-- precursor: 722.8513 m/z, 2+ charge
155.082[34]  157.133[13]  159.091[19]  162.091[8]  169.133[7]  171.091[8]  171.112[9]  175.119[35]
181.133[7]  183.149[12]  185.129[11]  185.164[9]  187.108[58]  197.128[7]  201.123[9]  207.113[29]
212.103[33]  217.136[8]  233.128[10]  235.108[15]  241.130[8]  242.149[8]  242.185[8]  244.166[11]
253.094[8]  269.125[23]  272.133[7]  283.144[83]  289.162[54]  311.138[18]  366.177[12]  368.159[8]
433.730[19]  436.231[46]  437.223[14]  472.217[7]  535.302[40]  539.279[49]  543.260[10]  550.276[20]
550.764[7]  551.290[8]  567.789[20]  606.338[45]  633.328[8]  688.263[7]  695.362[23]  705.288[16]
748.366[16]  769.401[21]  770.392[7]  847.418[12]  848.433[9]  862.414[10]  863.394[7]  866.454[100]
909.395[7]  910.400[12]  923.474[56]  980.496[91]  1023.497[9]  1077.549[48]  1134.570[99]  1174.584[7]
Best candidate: FYGPGGPYAVFGGR (99%)
Mods: none; Elemental formula: C70H93N17O17; Calculated mass: 1443.6935 Da; Precursor error: -3.8 ppm; Cleavages seen: 11 of 13; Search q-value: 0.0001; Observed mass: 1443.688 Da
Assignments: {"175.119": "y1 +R", "289.162": "y3 +GG", "436.231": "y4 +F", "535.302": "y5 +V", "606.338": "y6 +A", "769.401": "y7 +Y", "866.454": "y8 +P", "433.730": "y8++", "923.474": "y9 +G", "980.496": "y10 +G", "1077.549": "y11 +P", "539.279": "y11++", "1134.570": "y12 +G", "567.789": "y12++", "311.138": "b2 +FY", "368.159": "b3 +G", "272.133": "y3-NH3", "283.144": "a2", "155.082": "int. GP", "171.112": "int. AV", "207.113": "int. YA-CO", "212.103": "int. GPG", "235.108": "int. YA", "269.125": "int. GPGG", "472.217": "int. PGGPY", "543.260": "int. PGGPYA"}

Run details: In terms of species, the sample is from Bombyx mori. Sample details: material: whole animal; time: egg, freshly laid (white); stage: egg. Proteins were cut into peptides with trypsin. Note that the data were acquired on Orbitrap Exploris 480 with HCD fragmentation.